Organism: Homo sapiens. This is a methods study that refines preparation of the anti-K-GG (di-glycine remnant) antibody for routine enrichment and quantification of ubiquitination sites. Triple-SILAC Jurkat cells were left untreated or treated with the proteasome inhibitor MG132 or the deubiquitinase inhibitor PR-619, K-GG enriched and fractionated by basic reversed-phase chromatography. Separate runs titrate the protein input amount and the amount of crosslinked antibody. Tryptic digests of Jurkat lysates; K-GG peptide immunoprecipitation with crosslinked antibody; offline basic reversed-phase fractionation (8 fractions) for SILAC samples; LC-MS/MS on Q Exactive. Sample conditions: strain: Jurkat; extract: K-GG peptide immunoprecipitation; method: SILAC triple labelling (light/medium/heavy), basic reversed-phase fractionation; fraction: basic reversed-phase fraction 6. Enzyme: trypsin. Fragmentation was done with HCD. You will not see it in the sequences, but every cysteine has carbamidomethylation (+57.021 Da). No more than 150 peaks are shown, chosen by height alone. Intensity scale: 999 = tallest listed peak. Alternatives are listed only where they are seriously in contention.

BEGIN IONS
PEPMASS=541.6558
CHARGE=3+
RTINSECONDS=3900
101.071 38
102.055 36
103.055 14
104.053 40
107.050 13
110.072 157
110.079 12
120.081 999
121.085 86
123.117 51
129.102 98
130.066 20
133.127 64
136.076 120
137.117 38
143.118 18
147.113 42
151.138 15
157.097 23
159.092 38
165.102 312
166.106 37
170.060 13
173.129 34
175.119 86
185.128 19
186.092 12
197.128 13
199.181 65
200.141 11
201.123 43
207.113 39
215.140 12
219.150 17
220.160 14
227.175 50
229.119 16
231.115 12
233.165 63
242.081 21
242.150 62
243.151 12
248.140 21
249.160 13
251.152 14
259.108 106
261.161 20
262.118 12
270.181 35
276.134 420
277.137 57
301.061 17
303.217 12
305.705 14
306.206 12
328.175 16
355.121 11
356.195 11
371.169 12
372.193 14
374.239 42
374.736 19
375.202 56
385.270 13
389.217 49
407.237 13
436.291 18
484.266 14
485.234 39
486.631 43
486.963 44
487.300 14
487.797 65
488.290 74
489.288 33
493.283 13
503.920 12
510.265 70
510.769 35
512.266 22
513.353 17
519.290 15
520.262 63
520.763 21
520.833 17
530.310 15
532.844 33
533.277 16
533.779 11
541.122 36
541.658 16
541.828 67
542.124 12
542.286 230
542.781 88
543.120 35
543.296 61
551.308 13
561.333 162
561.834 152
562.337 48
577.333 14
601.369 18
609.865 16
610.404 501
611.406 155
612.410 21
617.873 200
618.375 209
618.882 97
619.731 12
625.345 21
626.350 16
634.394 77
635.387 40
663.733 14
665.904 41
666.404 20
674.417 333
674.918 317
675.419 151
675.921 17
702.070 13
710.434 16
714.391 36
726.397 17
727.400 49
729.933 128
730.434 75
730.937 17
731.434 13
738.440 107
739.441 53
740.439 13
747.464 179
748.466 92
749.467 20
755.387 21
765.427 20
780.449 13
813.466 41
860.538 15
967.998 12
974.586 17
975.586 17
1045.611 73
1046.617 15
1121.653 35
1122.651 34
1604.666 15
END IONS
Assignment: FQIIFNIHPPLKR (firm)
Explained intensity: 65% | Backbone bonds with an ion: 11 of 12 | From protein: Protein associated with UVRAG as autophagy enhancer (RUBCNL, Q9H714) | Taxon: Homo sapiens | Observed mass: 1621.946 Da | Residues the ladder does not order: P10-L11
Explained peaks:
  101.071 immonium Q
  110.072 immonium H
  120.081 immonium F
  121.085 immonium F isotope
  175.119 y1
  199.181 int(II-CO)
  200.141 y3-NH3^2+
  227.175 int(II)
  233.165 int(IF-CO)
  242.150 int(QI)
  243.151 int(QI) isotope
  248.140 a2
  251.152 int(IH)
  259.108 b2-NH3
  261.161 int(IF)
  262.118 int(FN)
  276.134 b2
  277.137 b2 isotope
  303.217 y2
  305.705 y5^2+
  372.193 b3-NH3
  374.239 y6^2+
  375.202 int(IFN)
  389.217 b3
  436.291 int(PPLK)
  487.797 y8^2+
  488.290 int(IIFN)
  489.288 int(IIFN) isotope
  513.353 y4
  541.658 precursor^3+
  561.333 y9^2+
  561.834 y9^2+ isotope
  562.337 y9^2+ 2nd isotope
  610.404 y5
  611.406 y5 isotope
  612.410 y5 2nd isotope
  617.873 y10^2+
  618.375 y10^2+ isotope
  618.882 y10^2+ 2nd isotope
  665.904 y11-NH3^2+
  666.404 y11-NH3^2+ isotope
  674.417 y11^2+
  674.918 y11^2+ isotope
  675.419 y11^2+ 2nd isotope
  675.921 y11^2+ 3rd isotope
  729.933 y12-NH3^2+
  730.434 y12-NH3^2+ isotope
  730.937 y12-NH3^2+ 2nd isotope
  731.434 y12-NH3^2+ 3rd isotope
  738.440 y12^2+
  747.464 y6
  748.466 y6 isotope
  749.467 y6 2nd isotope
  860.538 y7
  974.586 y8
  975.586 y8 isotope
  1121.653 y9
  1122.651 y9 isotope